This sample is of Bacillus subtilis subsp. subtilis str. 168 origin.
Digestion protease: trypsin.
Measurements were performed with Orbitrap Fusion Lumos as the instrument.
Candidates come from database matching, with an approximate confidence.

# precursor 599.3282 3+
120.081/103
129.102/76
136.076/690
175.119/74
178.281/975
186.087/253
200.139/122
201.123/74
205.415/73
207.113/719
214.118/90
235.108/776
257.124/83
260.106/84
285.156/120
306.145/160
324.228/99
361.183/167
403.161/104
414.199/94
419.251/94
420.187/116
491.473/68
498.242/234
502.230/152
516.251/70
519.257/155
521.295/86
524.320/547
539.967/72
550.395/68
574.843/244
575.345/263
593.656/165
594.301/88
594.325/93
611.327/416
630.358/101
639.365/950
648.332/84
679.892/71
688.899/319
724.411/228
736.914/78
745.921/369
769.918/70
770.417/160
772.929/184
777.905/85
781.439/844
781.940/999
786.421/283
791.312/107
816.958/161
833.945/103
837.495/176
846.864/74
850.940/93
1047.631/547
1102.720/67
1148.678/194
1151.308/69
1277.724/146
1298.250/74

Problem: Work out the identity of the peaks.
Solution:
mz,ion
136.076,immonium Y
175.119,y1
186.087,internal-AN
207.113,a2
214.118,internal-NV
235.108,b2
257.124,internal-AAN
285.156,internal-ANV
306.145,b3
324.228,internal-PLL
361.183,y3
403.161,b4-NH3
414.199,internal-ANVE
419.251,y7 2+
420.187,b4
498.242,y4
502.230,b5-NH3
519.257,b5
521.295,y14 3+
524.320,y9 2+
550.395,internal-PLLIL
574.843,y10 2+
575.345,y10 2+ isotope
593.656,parent-NH3 3+
594.301,y5-NH3
611.327,y5
630.358,y11-H2O 2+
639.365,y11 2+
679.892,y12-H2O 2+
688.899,y12 2+
724.411,y6
736.914,y13-H2O 2+
745.921,y13 2+
772.929,y14-NH3 2+
781.439,y14 2+
781.940,y14 2+ isotope
816.958,y15 2+
837.495,y7
1047.631,y9
1148.678,y10
1277.724,y11

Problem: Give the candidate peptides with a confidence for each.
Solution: YAANVETPLLILHGER - 99%